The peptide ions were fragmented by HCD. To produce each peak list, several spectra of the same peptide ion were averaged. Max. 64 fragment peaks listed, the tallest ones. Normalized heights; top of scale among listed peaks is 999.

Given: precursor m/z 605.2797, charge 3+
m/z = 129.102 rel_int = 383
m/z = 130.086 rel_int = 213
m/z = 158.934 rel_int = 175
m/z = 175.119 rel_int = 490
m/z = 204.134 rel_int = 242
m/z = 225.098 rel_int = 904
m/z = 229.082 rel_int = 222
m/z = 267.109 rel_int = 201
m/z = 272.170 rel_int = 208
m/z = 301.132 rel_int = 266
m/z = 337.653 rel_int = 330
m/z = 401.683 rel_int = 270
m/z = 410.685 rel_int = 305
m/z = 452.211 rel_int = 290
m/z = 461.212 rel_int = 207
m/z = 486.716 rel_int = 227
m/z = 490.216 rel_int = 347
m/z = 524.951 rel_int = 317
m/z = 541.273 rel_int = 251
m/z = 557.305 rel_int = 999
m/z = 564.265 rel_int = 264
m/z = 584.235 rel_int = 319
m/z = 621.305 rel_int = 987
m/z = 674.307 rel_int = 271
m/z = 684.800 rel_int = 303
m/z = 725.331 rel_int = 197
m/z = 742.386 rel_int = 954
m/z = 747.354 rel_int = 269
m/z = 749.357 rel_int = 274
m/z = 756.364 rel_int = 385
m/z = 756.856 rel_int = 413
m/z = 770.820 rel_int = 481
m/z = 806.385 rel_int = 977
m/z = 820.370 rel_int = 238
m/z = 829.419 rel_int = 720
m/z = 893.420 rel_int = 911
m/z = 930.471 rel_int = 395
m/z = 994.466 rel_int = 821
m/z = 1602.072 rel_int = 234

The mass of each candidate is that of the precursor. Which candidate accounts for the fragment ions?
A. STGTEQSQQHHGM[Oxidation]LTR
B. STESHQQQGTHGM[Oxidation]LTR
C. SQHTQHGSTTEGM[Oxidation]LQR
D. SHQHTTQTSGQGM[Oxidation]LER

The answer is SHQHTTQTSGQGM[Oxidation]LER, option D.

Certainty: 99%
Fragment annotation: 175.119 y1; 225.098 b2; 337.653 b6-H2O²⁺; 401.683 b7-H2O²⁺; 410.685 b7²⁺; 452.211 b8-H2O²⁺; 461.212 b8²⁺; 490.216 b4; 557.305 y5-CH4SO; 621.305 y5; 674.307 b6-H2O; 742.386 y7-CH4SO; 749.357 y6; 806.385 y7; 820.370 b7; 829.419 y8-CH4SO; 893.420 y8; 930.471 y9-CH4SO; 994.466 y9